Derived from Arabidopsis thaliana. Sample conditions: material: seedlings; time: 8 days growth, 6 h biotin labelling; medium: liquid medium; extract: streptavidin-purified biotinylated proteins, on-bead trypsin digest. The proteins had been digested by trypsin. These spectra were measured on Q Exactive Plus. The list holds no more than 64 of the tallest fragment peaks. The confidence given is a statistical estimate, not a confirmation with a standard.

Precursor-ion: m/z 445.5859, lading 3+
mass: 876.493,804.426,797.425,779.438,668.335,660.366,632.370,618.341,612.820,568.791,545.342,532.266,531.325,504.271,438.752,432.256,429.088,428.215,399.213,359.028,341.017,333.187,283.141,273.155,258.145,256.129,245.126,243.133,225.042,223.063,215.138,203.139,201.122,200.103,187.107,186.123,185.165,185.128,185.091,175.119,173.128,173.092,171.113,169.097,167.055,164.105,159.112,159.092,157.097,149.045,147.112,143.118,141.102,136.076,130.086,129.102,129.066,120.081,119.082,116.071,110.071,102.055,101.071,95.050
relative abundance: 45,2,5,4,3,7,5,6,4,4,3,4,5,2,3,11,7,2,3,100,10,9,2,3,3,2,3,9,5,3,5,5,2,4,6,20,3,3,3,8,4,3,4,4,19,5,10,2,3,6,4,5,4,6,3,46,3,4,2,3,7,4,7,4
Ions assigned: 120.081 imm. F; 159.112 a2; 169.097 b2-H2O; 175.119 y1; 187.107 b2; 245.126 y2-NH3; 256.129 b3-H2O; 273.155 int SGK; 333.187 y3; 432.256 y4; 438.752 y8++; 531.325 y5; 618.341 y12++; 632.370 y6; 779.438 y7; 804.426 b8; 876.493 y8
Peptide matches:
#1 VSSGKPFTVVASR	99%
Mods: none
Elemental formula: C59H99N17O18
Precursor error: +0.4 ppm
Share of listed intensity explained: 27%
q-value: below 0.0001
Observed mass: 1333.736 Da
Residues whose order the peaks leave open: S3-K5, A11-S12
Likely also present: VASPAQAQEVHDELRK [z=4] - 147.112 y1; 171.113 b2; 258.145 b3; 545.342 y4; 660.366 y5; 797.425 y6